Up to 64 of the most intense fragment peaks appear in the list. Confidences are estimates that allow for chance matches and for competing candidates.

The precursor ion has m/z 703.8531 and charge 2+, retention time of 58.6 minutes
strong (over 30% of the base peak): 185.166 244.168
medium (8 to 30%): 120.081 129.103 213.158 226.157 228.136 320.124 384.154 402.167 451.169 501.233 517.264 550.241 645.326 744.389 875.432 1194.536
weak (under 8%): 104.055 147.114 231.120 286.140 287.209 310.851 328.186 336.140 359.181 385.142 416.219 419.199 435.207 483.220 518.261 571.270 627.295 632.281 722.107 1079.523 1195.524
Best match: VIDGFMVQTGDPK
Posterior probability: 0.99
Modified residues: none; Precursor error: +0.4 ppm; Cleavages seen: 9 of 12; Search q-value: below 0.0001; Source protein: Peptidyl-prolyl cis-trans isomerase (SP_0771, A0A0H2UPH6); Location: 118-130; Precursor neutral mass: 1405.692 Da; Residues whose order the peaks leave open: V1-I2, G4-F5, G10-D11
Labelled peaks:
a(2): 185.166
y(2): 244.168
DGF internal: 320.124
Imm-F: 120.081
DGFM internal: 451.169
b(2): 213.158
y(7): 744.389
y(5): 517.264
y(6): 645.326
y(1)-H2O: 129.103
y(2)-H2O: 226.157
y(8): 875.432
y(11): 1194.536
VQ internal: 228.136
y(1): 147.114
y(4): 416.219
GFM internal: 336.140
y(10): 1079.523
IDG internal: 286.140
GFMV internal: 435.207
b(3): 328.186
Imm-M: 104.055

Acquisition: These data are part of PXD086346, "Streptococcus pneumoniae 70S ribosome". Taxonomy: Streptococcus pneumoniae TIGR4. The sample: strain: TIGR4; material: purified 70S ribosome; genotype: wild type; extract: in-gel trypsin digest, three gel slices. Digestion: trypsin. MS instrument: Q Exactive HF.